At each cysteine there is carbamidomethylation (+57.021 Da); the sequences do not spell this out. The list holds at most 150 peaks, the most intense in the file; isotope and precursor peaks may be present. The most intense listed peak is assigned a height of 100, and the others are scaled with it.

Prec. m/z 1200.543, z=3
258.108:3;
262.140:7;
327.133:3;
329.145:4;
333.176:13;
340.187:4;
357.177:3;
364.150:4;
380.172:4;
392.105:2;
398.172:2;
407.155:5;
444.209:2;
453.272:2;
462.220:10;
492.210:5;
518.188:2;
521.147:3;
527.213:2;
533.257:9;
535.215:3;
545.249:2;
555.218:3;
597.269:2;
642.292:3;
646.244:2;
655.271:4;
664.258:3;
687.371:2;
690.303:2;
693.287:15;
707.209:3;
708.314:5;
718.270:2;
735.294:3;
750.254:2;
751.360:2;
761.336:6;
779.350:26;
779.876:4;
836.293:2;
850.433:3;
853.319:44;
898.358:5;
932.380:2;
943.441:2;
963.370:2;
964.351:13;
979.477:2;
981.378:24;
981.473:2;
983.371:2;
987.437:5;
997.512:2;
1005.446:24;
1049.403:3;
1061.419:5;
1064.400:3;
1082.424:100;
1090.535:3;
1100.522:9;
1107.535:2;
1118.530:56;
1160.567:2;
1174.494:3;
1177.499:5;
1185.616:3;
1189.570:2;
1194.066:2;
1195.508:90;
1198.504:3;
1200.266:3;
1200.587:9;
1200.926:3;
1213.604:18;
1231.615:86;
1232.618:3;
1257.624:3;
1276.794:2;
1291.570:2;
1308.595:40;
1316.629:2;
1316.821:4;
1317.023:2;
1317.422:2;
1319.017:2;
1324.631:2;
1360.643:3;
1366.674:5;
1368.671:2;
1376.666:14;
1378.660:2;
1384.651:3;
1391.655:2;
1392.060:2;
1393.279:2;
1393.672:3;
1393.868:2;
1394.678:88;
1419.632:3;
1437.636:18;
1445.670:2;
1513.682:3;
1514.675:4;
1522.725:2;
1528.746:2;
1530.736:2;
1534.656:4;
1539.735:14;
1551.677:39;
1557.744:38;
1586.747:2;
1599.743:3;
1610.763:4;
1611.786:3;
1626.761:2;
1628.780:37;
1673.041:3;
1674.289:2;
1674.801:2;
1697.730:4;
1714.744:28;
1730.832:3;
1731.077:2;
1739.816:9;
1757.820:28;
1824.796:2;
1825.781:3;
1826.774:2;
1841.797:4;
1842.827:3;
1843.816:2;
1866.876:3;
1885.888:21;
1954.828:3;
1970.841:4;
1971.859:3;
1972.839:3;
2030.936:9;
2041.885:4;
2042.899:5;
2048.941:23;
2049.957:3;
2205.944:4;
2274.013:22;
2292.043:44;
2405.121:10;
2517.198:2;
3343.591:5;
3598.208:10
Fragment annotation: 262.14 = y2 +DK, 333.18 = y3 +A, 462.22 = y4 +E, 533.26 = y5 +A, 693.29 = y6 +C, 853.32 = y7 +C, 981.38 = y8 +Q, 1082.42 = y9 +T, 1195.51 = y10 +L, 1308.60 = y11 +I, 1437.64 = y12 +E, 1551.68 = y13 +N, 1714.74 = y14 +Y, 2205.94 = y18, 545.25 = b4, 708.31 = b5 +Y, 779.35 = b6 +A, 1005.45 = b8 +PE, 1118.53 = b9 +L, 1231.62 = b10 +L, 1394.68 = b11 +Y, 1557.74 = b12 +Y, 1628.78 = b13 +A, 1757.82 = b14 +E, 1885.89 = b15 +Q, 943.44 = b15^2, 2048.94 = b16 +Y, 2292.04 = b18 +NE, 2405.12 = b19 +I, 444.21 = y4-H2O, 836.29 = y7-NH3, 963.37 = y8-H2O, 964.35 = y8-NH3, 1177.50 = y10-H2O, 1291.57 = y11-NH3, 1419.63 = y12-H2O, 1534.66 = y13-NH3, 1697.73 = y14-NH3, 1824.80 = y15-H2O, 1825.78 = y15-NH3, 1954.83 = y16-NH3, 380.17 = b3-H2O, 690.30 = b5-H2O, 761.34 = b6-H2O, 987.44 = b8-H2O, 1100.52 = b9-H2O, 1213.60 = b10-H2O, 1376.67 = b11-H2O, 1539.74 = b12-H2O, 1610.76 = b13-H2O, 1739.82 = b14-H2O, 2030.94 = b16-H2O, 2274.01 = b18-H2O, 1194.07 = b19-H2O^2, 1445.67 = b23-NH3^2, 751.36 = a6, 1090.54 = a9, 258.11 = int EQ, 327.13 = int YY, 329.15 = int AEQ, 340.19 = int PEL, 357.18 = int NEI, 364.15 = int YAE, 392.11 = int CCA, 398.17 = int YYA, 407.16 = int YNE, 453.27 = int PELL, 492.21 = int YAEQ, 521.15 = int CCAE, 527.21 = int YYAE, 535.22 = int EQYN, 642.29 = int PYFYA, 1232.62 = b10 isotope, 1826.77 = y15-NH3 isotope, 2049.96 = b16 isotope
Call: HPYFYAPELLYYAEQYNEILTQCCAEADK, 0.99
PTMs: only the fixed ones

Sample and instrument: Neuropeptidomics of the Madeira cockroach nervous system to catalogue neuropeptides present in the circadian clock (accessory medulla). Pooled extracts of brain/retrocerebral complex and accessory medulla tissue were analysed by nanoLC-Orbitrap MS and matched against transcriptome-predicted precursors. Experimental condition: organism: Rhyparobia maderae; material: brain and retrocerebral complex; health: healthy adult male; extract: 50% methanol, 1% formic acid. The protease here was trypsin. The measurements were made on Q Exactive Plus.